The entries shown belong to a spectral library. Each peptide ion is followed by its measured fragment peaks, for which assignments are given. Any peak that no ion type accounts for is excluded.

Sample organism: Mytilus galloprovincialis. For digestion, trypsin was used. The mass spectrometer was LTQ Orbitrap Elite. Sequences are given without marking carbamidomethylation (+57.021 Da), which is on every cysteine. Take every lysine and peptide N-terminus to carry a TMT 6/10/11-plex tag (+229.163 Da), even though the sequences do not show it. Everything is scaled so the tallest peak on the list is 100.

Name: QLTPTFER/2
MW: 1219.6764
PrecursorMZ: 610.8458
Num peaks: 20
102.054 7 imm(E)
112.087 6 imm(R-NH3)
120.081 39 imm(F)
175.119 72 y1
230.170 100 whole tag
287.134 10 y2-NH3
330.233 25 a1
358.228 49 b1
434.204 13 y3-NH3
443.317 11 a2
471.312 42 b2
475.219 6 internal PTFE
554.348 10 b3-H2O
572.360 64 b3
632.303 30 y5-NH3
649.329 42 y5
742.462 11 a5
750.375 14 y6
770.459 28 b5
863.460 39 y7
Confidence in the match: 99%

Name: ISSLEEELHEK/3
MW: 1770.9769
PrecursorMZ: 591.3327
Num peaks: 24
102.054 37 imm(E)
110.071 68 imm(H)
230.170 50 whole tag
251.151 5 internal LH
315.260 5 a1
343.255 8 b1
376.275 62 y1
430.287 5 b2
487.309 8 y2-H2O
489.323 10 a3
505.317 100 y2
517.317 41 b3
602.407 9 a4
630.402 47 b4
642.377 66 y3
731.448 5 a5
755.464 12 y4
759.444 70 b5
860.490 16 a6
884.503 6 y5
888.489 70 b6
989.534 32 a7
1017.528 66 b7
1130.613 18 b8
Confidence in the match: 99%

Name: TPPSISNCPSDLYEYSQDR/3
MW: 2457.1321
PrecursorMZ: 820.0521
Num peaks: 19
133.043 19 imm(C(cam))
136.075 23 imm(Y)
175.119 44 y1
230.170 77 whole tag
331.218 47 b1
505.233 15 y4
612.351 68 b4
668.300 26 y5
697.443 37 a5
725.439 75 b5
794.460 22 b6-H2O
797.342 31 y6
812.471 33 b6
960.398 69 y7
1073.481 68 y8
1188.512 75 y9
1275.552 51 y10
1372.594 67 y11
1373.609 100 y11 iso1
Confidence in the match: 99%

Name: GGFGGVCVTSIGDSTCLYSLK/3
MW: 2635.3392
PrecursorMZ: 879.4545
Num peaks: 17
120.080 21 imm(F)
136.076 18 imm(Y)
230.170 56 whole tag
376.275 59 y1
489.358 14 y2
491.283 7 b3
576.390 54 y3
605.323 56 b5
704.391 85 b6
739.454 65 y4
836.426 18 a7
852.540 14 y5
864.420 100 b7
963.486 17 b8
1064.545 11 b9
1133.555 36 b10-H2O
1151.569 25 b10
Confidence in the match: 99%